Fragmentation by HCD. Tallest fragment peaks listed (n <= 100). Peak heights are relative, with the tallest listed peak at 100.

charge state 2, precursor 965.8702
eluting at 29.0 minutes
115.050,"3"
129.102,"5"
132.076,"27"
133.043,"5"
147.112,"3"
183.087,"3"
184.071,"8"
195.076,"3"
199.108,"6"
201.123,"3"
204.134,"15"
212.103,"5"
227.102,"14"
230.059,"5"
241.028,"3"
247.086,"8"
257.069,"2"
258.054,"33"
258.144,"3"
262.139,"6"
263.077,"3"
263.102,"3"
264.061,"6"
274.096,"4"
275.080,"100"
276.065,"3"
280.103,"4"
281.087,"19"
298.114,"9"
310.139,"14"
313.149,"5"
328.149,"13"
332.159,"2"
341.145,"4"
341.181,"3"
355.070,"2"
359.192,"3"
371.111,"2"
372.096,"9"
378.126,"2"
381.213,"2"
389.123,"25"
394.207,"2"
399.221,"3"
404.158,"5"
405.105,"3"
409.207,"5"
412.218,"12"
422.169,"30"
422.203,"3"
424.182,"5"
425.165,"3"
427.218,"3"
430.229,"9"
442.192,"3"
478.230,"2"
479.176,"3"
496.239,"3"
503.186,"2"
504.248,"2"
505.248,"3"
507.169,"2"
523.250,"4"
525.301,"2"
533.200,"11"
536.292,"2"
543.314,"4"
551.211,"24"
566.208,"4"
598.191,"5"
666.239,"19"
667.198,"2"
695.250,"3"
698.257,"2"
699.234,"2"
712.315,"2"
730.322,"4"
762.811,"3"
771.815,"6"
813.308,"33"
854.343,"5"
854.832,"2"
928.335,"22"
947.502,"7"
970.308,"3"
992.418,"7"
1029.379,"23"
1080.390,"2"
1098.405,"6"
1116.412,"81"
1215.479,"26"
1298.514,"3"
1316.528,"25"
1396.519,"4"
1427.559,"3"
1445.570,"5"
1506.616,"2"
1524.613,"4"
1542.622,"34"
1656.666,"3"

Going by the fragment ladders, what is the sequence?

Precursor neutral mass is 1929.726 Da (m/z 965.8702, charge state 2+).

y series, reading in from the C-terminus, initial value water plus a proton (19.018):
y1 147.112: +128.094 = K
y2 262.139: +115.027 = D
y3 422.169: +160.030 = C(+57.02)
y4 551.211: +129.042 = E
y5 666.239: +115.028 = D
y6 813.308: +147.069 = F
y7 928.335: +115.027 = D
y8 1029.379: +101.044 = T
y9 1116.412: +87.033 = S
y10 1215.479: +99.067 = V
y11 1316.528: +101.049 = T
y12 1445.570: +129.042 = E
y13 1542.622: +97.052 = P
y14 1656.666: +114.044 = N
What is left from the last y ion to MH+: 274.07 = a gap that fits C(+57.02) + N (order open)

b ions in order from the N-terminus, measured from a proton (1.007):
b2 275.080: +274.073 = a gap that fits C(+57.02) + N (order open)
b3 389.123: +114.043 = N

Together the steps give <274.073>NPETVSTDFDEC(+57.02)DK, with each open stretch written as its mass.

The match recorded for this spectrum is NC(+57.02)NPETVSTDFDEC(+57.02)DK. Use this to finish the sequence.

274.073 Da is NC(+57.02), whose residues add up to 274.074.
Whole peptide: calculated 1929.736 Da, measured 1929.726.

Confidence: firm
Fragment ions: 129.102 = y1-H2O, 133.043 = imm C(cam), 147.112 = y1, 199.108 = internal-PE-CO, 201.123 = internal-TV, 212.103 = internal-NP, 227.102 = internal-PE, 247.086 = a2, 257.069 = b2-H2O, 258.054 = b2-NH3, 262.139 = y2, 263.102 = internal-DF, 275.080 = b2, 276.065 = internal-C(+57.02)D, 310.139 = internal-PET-H2O, 328.149 = internal-PET, 341.145 = internal-NPE, 371.111 = b3-H2O, 372.096 = b3-NH3, 378.126 = internal-DFD, 389.123 = b3, 404.158 = y3-H2O, 405.105 = internal-DEC(+57.02), 422.169 = y3, 427.218 = internal-PETV, 442.192 = internal-NPET, 479.176 = internal-TDFD, 507.169 = internal-DFDE, 533.200 = y4-H2O, 551.211 = y4, 598.191 = b5-NH3, 666.239 = y5, 698.257 = b6-H2O, 699.234 = b6-NH3, 762.811 = y13-H2O 2+, 771.815 = y13 2+, 813.308 = y6, 928.335 = y7, 1029.379 = y8, 1098.405 = y9-H2O, 1116.412 = y9, 1215.479 = y10, 1298.514 = y11-H2O, 1316.528 = y11, 1427.559 = y12-H2O, 1445.570 = y12, 1524.613 = y13-H2O, 1542.622 = y13, 1656.666 = y14